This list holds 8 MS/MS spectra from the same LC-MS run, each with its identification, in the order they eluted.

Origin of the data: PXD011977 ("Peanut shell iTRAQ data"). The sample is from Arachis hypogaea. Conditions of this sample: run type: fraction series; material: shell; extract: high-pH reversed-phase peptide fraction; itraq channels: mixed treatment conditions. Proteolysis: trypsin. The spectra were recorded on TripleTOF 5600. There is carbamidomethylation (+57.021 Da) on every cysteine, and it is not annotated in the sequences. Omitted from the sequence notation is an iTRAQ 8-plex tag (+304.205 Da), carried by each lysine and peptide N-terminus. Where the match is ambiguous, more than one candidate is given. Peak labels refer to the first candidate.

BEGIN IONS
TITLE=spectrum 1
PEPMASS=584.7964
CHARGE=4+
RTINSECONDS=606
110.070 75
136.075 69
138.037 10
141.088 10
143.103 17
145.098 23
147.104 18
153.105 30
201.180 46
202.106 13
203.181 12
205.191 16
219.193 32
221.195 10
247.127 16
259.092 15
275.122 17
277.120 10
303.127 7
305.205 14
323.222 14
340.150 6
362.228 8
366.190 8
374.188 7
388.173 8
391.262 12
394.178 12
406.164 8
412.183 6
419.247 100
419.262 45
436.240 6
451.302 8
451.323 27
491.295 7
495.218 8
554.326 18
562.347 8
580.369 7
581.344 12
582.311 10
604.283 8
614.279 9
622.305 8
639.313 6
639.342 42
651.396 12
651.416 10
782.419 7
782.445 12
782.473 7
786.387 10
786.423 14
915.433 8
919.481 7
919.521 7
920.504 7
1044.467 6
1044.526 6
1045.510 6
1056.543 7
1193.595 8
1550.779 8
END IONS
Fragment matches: 451.323 = y1 +K, 580.369 = y2 +E, 651.396 = y3 +A, 782.445 = y4 +M, 919.481 = y5 +H, 1056.543 = y6 +H, 1193.595 = y7 +H, 1550.779 = y10 +EEV, 419.262 = b1 +N, 582.311 = b2 +Y, 639.342 = b3 +G, 786.423 = b4 +F, 562.347 = y2-H2O, 622.305 = b3-NH3, 391.262 = a1, 554.326 = a2, 406.164 = int. FEE, 412.183 = int. HHH, 110.070 = imm H, 136.075 = imm Y
Likeliest peptide: NYGFEEVHHHMAEK 0.99
Elemental formula: C90[13C]14H154N28[15N]2O29S
Protein match: NAD-dependent epimerase/dehydratase domain-containing protein (Ahy_B02g058827, A0A445AFH3)
Species: Arachis hypogaea

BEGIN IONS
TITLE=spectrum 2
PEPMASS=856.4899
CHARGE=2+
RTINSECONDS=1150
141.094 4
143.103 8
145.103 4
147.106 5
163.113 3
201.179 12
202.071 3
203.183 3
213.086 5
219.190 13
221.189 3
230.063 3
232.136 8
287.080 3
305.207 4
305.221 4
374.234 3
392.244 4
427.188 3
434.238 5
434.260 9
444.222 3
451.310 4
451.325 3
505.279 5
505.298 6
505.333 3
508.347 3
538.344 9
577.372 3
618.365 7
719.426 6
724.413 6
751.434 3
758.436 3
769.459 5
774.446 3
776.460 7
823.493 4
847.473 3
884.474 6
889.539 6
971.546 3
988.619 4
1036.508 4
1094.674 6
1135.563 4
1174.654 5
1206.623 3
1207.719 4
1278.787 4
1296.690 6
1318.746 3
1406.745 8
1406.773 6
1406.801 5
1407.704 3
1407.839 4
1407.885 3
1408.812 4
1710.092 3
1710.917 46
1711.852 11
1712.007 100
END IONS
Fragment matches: 451.325 = y1 +K, 538.344 = y2 +S, 724.413 = y4 +AD, 823.493 = y5 +V, 1207.719 = y9, 1278.787 = y10 +A, 434.260 = b1 +E, 505.298 = b2 +A, 618.365 = b3 +I, 719.426 = b4 +T, 776.460 = b5 +G, 889.539 = b6 +I, 988.619 = b7 +V, 1174.654 = b9 +AD, 758.436 = b5-H2O, 1712.007 = parent
Likeliest peptide: EAITGIVADSK 0.99
Elemental formula: C61[13C]14H130N18[15N]2O24

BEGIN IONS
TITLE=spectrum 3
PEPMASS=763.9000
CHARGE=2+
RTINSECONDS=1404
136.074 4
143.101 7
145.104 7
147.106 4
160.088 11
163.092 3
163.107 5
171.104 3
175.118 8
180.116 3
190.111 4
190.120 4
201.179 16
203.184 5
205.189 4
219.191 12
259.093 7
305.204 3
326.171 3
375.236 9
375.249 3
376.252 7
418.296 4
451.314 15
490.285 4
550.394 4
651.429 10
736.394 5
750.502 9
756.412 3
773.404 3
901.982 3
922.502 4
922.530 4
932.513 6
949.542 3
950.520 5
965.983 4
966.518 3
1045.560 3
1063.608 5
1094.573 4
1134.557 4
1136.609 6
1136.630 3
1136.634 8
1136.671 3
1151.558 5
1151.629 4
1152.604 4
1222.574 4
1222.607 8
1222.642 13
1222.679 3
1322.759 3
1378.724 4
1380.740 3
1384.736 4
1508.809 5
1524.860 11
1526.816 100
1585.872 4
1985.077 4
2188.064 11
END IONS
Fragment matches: 175.118 = y1 +R, 375.236 = y3 +LS, 736.394 = y6 +FVD, 922.502 = y8 +SV, 1151.558 = y10 +ND, 376.252 = b1 +A, 490.285 = b2 +N, 1152.604 = b8, 773.404 = b5-H2O, 1134.557 = b8-H2O, 1526.816 = parent
Likeliest peptide: ANDSVFVDLSR 0.90
Elemental formula: C59[13C]7H107N18[15N]O22

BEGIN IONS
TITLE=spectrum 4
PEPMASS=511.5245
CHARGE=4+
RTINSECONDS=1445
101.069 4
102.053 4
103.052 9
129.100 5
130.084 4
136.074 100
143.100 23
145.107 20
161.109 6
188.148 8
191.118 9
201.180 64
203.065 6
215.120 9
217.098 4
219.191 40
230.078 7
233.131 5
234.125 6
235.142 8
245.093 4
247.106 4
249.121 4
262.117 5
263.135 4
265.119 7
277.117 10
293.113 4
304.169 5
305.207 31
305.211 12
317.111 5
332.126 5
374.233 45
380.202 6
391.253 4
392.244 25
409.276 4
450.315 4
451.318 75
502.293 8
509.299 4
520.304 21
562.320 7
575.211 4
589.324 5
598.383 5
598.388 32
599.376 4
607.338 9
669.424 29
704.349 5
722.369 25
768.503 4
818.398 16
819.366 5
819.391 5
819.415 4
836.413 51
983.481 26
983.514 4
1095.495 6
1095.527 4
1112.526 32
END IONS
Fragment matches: 451.318 = y1 +K, 598.388 = y2 +F, 669.424 = y3 +A, 768.503 = y4 +V, 392.244 = b1 +S, 520.304 = b2 +Q, 607.338 = b3 +S, 722.369 = b4 +D, 836.413 = b5 +N, 983.481 = b6 +F, 1112.526 = b7 +E, 502.293 = b2-H2O, 589.324 = b3-H2O, 704.349 = b4-H2O, 818.398 = b5-H2O, 819.391 = b5-NH3, 1095.495 = b7-NH3, 203.065 = int. SD, 230.078 = int. DN, 234.125 = int. NF-CO, 262.117 = int. NF, 265.119 = int. EY-CO, 277.117 = int. FE, 293.113 = int. EY, 317.111 = int. SDN, 136.074 = imm Y, 305.211 = cleaved tag
Likeliest peptide: SQSDNFEYVAFK 0.99
Elemental formula: C79[13C]14H139N21[15N]2O28

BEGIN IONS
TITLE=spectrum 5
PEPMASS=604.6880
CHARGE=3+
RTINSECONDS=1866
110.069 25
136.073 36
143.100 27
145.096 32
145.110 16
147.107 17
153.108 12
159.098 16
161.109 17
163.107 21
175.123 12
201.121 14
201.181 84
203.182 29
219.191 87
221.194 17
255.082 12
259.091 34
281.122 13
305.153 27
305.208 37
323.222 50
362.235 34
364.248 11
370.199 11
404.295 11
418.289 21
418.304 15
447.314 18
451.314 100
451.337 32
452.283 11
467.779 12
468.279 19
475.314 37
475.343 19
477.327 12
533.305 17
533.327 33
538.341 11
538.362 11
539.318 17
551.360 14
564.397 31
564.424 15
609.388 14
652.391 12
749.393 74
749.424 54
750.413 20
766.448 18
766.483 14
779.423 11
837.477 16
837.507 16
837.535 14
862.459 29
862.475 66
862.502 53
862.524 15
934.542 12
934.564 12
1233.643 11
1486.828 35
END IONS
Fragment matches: 451.314 = y1 +K, 564.397 = y2 +L, 766.448 = y4 +SD, 837.507 = y5 +A, 418.289 = b1 +L, 533.327 = b2 +D, 749.393 = b4 +TD, 862.475 = b5 +L, 749.424 = y4-NH3, 305.208 = cleaved tag
Likeliest peptide: LDTDLIASDLK 0.99
Elemental formula: C66[13C]14H138N18[15N]2O26
Protein match: Pyruvate, phosphate dikinase (Ahy_B01g055796, A0A445AX60)
Species: Arachis hypogaea

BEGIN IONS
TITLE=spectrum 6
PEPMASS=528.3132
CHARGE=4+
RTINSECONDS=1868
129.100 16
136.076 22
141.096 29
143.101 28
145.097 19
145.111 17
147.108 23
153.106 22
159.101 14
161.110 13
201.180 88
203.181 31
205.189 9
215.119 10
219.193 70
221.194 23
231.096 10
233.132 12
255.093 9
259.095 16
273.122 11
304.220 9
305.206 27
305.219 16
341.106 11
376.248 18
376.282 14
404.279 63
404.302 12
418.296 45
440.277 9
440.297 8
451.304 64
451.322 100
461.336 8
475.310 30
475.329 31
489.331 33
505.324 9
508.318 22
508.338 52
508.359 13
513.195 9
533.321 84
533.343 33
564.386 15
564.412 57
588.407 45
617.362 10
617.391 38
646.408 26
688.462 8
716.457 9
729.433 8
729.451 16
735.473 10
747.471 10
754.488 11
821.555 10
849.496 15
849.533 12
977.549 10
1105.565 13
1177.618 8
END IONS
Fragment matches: 451.322 = y1 +K, 564.412 = y2 +L, 821.555 = y5 +GTV, 404.279 = b1 +V, 533.321 = b2 +E, 646.408 = b3 +L, 1105.565 = b8, 729.451 = b4-H2O, 376.282 = a1, 505.324 = a2
Likeliest peptide: VELTEGDGALGTVLK 0.99
Elemental formula: C79[13C]14H160N22[15N]2O30

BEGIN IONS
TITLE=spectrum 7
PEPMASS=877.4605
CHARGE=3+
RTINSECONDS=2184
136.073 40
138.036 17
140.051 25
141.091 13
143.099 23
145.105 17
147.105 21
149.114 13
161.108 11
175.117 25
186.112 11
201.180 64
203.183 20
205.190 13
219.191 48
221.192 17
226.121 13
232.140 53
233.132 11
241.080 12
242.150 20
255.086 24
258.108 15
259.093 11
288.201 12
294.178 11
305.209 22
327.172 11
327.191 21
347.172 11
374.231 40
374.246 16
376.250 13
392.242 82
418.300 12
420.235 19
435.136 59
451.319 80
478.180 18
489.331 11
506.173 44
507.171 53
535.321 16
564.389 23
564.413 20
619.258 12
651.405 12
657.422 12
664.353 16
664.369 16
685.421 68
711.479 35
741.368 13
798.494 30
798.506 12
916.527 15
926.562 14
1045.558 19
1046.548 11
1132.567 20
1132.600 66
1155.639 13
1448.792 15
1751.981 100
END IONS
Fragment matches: 451.319 = y1 +K, 564.413 = y2 +I, 711.479 = y3 +F, 1155.639 = y7, 392.242 = b1 +S, 685.421 = b4 +PPV, 798.506 = b5 +L, 926.562 = b6 +Q, 657.422 = a4, 664.369 = int. PPVLQE, 136.073 = imm Y
Likeliest peptide: SPPVLQEVGYTDDDVFIK 0.90
Elemental formula: C106[13C]14H188N26[15N]2O37

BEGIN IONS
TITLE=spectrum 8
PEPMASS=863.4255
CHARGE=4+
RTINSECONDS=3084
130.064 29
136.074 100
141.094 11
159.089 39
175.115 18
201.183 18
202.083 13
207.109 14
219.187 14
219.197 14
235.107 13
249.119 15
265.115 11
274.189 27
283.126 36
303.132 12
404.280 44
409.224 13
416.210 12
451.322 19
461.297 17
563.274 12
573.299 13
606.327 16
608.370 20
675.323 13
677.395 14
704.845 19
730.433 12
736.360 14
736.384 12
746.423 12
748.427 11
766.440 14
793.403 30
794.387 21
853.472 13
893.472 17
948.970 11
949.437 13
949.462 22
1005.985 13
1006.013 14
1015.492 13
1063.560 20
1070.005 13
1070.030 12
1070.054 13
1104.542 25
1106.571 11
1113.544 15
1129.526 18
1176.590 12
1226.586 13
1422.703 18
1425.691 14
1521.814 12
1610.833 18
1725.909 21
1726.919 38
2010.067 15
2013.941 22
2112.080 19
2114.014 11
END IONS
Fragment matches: 274.189 = y2 +VR, 573.299 = y5 +PSD, 736.360 = y6 +Y, 2112.080 = y20, 1015.492 = b7, 1129.526 = b8 +N, 1226.586 = b9 +P, 1610.833 = b13, 2013.941 = b17, 1106.571 = b19²⁺ +VV, 1104.542 = y21-NH3²⁺, 704.845 = b11-H2O²⁺, 136.074 = imm Y
Likeliest peptide: MGAHQADNPLSLASNSDVVFSIVGYPSDVR 0.90
Elemental formula: C143[13C]7H236N41[15N]O49S
Protein match: 3-hydroxyisobutyrate dehydrogenase-like 1, mitochondrial (Ahy_A03g014502, A0A445DY80)
Species: Arachis hypogaea